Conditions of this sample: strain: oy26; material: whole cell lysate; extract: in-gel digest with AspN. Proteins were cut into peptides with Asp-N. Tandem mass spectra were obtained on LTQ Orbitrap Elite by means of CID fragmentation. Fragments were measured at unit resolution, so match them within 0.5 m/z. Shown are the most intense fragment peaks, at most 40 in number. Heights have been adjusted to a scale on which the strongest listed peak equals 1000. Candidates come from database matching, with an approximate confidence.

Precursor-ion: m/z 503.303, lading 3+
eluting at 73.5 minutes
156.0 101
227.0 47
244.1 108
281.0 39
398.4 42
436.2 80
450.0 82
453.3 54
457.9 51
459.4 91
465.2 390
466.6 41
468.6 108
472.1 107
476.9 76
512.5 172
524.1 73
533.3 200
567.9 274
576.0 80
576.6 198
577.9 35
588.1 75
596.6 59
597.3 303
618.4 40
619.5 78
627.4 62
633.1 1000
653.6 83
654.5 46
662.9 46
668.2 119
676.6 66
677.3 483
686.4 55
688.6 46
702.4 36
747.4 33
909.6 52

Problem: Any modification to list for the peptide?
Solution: No.

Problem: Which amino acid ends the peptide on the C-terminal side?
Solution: Histidine, i.e. H.

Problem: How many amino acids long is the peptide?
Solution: It has 13 residues.

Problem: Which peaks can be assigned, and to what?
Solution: 156.0 [y1 +H], 468.6 [y8++], 533.3 [y9++ +E], 597.3 [y10++ +K], 398.4 [y10+++], 653.6 [y11++ +L], 436.2 [y11+++], 465.2 [y12+++ +S], 627.4 [b11++], 677.3 [b12++ +V], 618.4 [b11-H2O++]

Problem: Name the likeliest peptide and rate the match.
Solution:
- DSLKEVLKRALVH [99%]

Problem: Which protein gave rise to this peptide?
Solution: Small ribosomal subunit protein eS12B (rps1202, O74322), residues 34 to 46.

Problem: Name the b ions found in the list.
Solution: b11 and b12.

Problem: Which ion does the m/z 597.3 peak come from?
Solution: At m/z 597.3 the ion is y10++, which denotes the last 10 residues (KEVLKRALVH), charge 2+.